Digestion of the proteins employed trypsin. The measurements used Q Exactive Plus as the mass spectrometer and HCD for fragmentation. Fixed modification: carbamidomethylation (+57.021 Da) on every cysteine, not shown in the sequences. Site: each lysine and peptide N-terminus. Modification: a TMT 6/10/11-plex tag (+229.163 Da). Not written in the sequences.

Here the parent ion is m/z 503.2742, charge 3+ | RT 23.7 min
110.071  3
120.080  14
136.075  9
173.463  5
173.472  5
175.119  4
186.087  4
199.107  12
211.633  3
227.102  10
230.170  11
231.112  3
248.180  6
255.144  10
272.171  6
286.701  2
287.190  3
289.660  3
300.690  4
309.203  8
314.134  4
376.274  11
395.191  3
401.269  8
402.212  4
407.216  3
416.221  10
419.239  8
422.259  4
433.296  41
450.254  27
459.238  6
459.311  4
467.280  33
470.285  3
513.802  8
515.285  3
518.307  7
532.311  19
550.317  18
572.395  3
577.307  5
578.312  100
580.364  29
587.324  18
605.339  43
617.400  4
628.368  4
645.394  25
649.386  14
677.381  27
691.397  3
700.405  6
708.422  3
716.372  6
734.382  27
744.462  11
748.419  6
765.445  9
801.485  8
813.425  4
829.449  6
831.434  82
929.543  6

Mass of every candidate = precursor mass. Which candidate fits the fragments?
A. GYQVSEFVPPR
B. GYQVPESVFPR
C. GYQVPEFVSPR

B

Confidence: almost certain
Peak labels: 578.312 b3 | 831.434 y7 | 605.339 y5 | 450.254 b2 | 677.381 b4 | 734.382 y6 | 587.324 y5-18 | 550.317 a3 | 649.386 a4 | 120.080 Imm-F | 199.107 internal PE-28 | 230.170 intact tag | 227.102 internal PE | 416.221 y7^2+ | 255.144 y2-17 | 136.075 Imm-Y | 419.239 y3 | 518.307 y4 | 716.372 y6-18 | 272.171 y2 | 422.259 a2 | 175.119 y1 | 314.134 internal PES | 402.212 y3-17 | 813.425 y7-18 | 287.190 b1 | 407.216 y7-18^2+